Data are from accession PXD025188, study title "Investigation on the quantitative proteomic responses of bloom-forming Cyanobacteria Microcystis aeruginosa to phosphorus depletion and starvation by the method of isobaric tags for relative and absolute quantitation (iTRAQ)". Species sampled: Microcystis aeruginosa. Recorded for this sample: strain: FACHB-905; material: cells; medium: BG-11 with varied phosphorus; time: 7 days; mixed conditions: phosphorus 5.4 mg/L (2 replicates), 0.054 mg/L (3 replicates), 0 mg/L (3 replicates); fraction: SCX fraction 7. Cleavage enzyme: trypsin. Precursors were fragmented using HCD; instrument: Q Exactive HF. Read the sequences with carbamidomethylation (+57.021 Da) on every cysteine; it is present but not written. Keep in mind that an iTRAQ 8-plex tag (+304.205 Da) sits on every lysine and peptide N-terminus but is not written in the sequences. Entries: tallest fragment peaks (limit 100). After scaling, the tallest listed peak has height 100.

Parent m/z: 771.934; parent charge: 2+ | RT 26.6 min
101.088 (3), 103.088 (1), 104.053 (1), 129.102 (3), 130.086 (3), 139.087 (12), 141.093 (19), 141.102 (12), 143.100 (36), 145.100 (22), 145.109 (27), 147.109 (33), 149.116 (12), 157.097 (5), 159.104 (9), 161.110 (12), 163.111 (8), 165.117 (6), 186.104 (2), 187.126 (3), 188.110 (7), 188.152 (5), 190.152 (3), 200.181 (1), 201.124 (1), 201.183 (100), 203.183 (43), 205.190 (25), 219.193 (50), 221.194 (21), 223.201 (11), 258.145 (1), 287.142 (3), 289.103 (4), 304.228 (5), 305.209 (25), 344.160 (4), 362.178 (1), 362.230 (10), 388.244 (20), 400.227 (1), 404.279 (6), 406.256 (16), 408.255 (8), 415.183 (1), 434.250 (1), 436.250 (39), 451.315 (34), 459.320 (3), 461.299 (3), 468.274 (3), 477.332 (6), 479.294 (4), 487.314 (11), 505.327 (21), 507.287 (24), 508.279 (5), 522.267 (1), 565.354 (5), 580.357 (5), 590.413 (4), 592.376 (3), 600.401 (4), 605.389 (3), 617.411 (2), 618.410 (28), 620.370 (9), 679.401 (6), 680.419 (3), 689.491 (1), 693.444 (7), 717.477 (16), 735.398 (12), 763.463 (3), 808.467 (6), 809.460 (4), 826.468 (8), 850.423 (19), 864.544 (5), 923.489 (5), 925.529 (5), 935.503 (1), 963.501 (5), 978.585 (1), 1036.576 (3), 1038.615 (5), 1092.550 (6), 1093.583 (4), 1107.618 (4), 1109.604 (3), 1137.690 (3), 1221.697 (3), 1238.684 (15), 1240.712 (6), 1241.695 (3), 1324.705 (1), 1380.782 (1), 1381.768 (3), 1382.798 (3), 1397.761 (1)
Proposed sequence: MAIDDLEK
Assignment confidence: 99%
Close rivals: n/a
Modified residues: only the fixed ones; Chemical formula: C53[13C]14H115N15[15N]2O21S; Bonds covered: 7 of 7; Taxon: Microcystis aeruginosa; Observed mass: 1541.853 Da; Order taken from the database: none
Fragment ions: 104.053 -> imm(M), 305.209 -> whole tag, 408.255 -> a1, 436.250 -> b1, 451.315 -> y1, 479.294 -> a2, 507.287 -> b2, 580.357 -> y2, 592.376 -> a3, 620.370 -> b3, 693.444 -> y3, 735.398 -> b4, 808.467 -> y4, 850.423 -> b5, 923.489 -> y5, 963.501 -> b6, 1036.576 -> y6, 1092.550 -> b7, 1107.618 -> y7